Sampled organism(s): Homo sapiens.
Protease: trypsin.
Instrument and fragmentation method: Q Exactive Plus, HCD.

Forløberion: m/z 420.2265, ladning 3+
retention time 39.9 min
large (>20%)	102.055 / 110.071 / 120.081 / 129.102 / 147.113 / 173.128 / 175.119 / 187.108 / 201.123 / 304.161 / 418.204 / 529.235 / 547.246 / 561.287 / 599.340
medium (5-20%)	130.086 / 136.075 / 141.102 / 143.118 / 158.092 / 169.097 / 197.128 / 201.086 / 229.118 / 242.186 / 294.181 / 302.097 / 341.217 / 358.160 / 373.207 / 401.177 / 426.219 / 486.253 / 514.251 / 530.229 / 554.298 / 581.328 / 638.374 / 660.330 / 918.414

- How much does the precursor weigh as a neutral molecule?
  The expression (m/z − 1.00728) × 3 evaluates to 1257.658 Da.

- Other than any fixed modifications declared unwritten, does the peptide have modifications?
  No reportable modification.

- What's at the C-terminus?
  R, arginine.

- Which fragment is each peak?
  * 175.119 = y1 +R
* 304.161 = y2 +E
* 418.204 = y3 +N
* 547.246 = y4 +E
* 660.330 = y5 +L
* 918.414 = y7 +EE
* 242.186 = b2 +IK
* 599.340 = b5 +VEE
* 158.092 = y1-NH3
* 401.177 = y3-NH3
* 529.235 = y4-H2O
* 581.328 = b5-H2O
* 358.160 = internal VEE
* 486.253 = internal KVEE
* 102.055 = E immonium

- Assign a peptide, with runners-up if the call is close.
  IKVEELENER
Certainty: 0.98

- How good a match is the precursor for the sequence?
  Calculation gives m/z 420.2261, hence an error of +0.9 ppm.

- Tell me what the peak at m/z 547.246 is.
  m/z 547.246 is due to y4, that is, the last 4 residues (ENER), charge 1+.

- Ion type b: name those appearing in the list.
  b2 and b5.

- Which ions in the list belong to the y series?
  y1, y2, y3, y4, y5 and y7.